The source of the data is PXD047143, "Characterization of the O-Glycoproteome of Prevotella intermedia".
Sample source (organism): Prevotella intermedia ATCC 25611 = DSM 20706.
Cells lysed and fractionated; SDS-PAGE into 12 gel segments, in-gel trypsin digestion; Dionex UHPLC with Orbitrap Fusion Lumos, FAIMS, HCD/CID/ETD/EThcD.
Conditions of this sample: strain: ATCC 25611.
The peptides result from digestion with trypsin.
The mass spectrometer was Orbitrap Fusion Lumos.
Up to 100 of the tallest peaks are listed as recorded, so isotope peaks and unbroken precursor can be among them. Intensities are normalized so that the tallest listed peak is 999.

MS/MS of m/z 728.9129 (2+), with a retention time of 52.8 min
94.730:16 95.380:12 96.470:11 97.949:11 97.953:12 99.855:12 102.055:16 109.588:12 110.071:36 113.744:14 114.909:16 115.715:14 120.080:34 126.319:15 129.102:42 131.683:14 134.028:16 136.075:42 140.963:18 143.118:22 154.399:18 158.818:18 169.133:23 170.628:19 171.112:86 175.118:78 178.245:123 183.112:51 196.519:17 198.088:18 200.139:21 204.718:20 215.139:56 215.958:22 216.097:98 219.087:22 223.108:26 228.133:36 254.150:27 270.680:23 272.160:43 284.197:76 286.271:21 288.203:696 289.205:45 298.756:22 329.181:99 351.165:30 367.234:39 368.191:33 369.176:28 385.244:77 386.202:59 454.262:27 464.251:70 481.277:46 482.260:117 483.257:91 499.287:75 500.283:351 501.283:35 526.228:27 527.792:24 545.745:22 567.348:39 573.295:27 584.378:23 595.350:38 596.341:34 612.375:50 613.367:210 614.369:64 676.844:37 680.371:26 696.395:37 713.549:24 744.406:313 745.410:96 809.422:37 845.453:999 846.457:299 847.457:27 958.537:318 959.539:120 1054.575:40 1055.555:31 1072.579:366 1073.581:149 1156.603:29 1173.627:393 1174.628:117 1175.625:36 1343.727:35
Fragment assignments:
143.118 → a2
171.112 → b2
175.118 → y1
198.088 → int TN-H2O
200.139 → int NL-CO
215.139 → int IT
216.097 → int TN
228.133 → int NL
254.150 → int GIT-H2O
272.160 → int GIT
284.197 → b3
288.203 → y2
289.205 → y2 M+1
329.181 → int ITN
367.234 → b4-H2O
385.244 → b4
386.202 → y3-NH3
481.277 → b5-H2O
482.260 → b5-NH3
483.257 → y4-NH3
499.287 → b5
500.283 → y4
501.283 → y4 M+1
527.792 → y9-H2O^2
584.378 → a6
595.350 → b6-NH3
596.341 → y5-NH3
612.375 → b6
613.367 → y5
614.369 → y5 M+1
696.395 → b7-NH3
744.406 → y6
745.410 → y6 M+1
845.453 → y7
846.457 → y7 M+1
847.457 → y7 M+2
958.537 → y8
959.539 → y8 M+1
1054.575 → y9-H2O
1055.555 → y9-NH3
1072.579 → y9
1073.581 → y9 M+1
1156.603 → y10-NH3
1173.627 → y10
1174.628 → y10 M+1
1175.625 → y10 M+2
1343.727 → y12
Best candidate: LGITNLTMLPDLR
Estimated confidence: secure
Mods: none; Mass error: -0.5 ppm; Share of listed intensity explained: 83%; Backbone bonds with an ion: 11 of 12; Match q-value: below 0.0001